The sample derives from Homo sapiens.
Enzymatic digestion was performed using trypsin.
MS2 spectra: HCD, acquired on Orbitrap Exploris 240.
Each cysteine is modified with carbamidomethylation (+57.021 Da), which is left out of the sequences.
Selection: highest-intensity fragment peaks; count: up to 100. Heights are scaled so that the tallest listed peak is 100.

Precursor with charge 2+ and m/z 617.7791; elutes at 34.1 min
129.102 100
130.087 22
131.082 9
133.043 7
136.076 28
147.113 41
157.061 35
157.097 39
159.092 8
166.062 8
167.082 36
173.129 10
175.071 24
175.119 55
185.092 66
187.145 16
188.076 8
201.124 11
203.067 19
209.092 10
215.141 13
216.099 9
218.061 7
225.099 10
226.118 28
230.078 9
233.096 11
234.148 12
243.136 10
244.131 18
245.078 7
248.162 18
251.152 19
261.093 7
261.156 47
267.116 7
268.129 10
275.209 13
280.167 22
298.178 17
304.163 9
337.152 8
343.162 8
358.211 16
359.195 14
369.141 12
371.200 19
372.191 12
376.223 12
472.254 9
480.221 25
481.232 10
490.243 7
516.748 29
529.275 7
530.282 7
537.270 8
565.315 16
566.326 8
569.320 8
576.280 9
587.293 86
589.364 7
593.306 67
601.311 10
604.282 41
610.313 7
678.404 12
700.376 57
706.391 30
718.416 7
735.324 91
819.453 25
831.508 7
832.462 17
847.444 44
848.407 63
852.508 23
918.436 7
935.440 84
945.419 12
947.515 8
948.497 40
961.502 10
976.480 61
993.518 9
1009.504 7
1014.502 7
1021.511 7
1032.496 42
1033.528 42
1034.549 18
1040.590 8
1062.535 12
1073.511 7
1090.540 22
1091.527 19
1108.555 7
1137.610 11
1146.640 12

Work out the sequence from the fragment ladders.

Given a precursor m/z of 617.7791 and a charge of 2+, the neutral mass equals 1233.544 Da.

y series, read from the C-terminus, starting from water plus a proton (19.018):
y1 175.119: +156.101 = R
y2 304.163: +129.044 = E
y3 490.243: +186.080 = W
y4 604.282: +114.039 = N
y5 735.324: +131.042 = M
y6 848.407: +113.083 = L/I
y7 935.440: +87.033 = S
y8 1032.496: +97.056 = P
From the last y ion to the intact peptide (MH+): 202.05 = a gap, perhaps D + S

Sequence with mass gaps: <gap 202.05>PSLMNWER. Read L as L or I.

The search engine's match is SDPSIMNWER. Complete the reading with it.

SD accounts for the 202.05 gap (calc. 202.059).
The peptide's calculated mass is 1233.545 Da.

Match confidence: confident, 99%
Peaks accounted for: {"159.092": "imm. W", "175.071": "a2", "175.119": "y1", "203.067": "b2", "280.167": "int PSI-H2O", "298.178": "int PSI", "304.163": "y2", "369.141": "b4-H2O", "490.243": "y3", "516.748": "y8++", "604.282": "y4", "735.324": "y5", "848.407": "y6", "935.440": "y7", "1032.496": "y8"}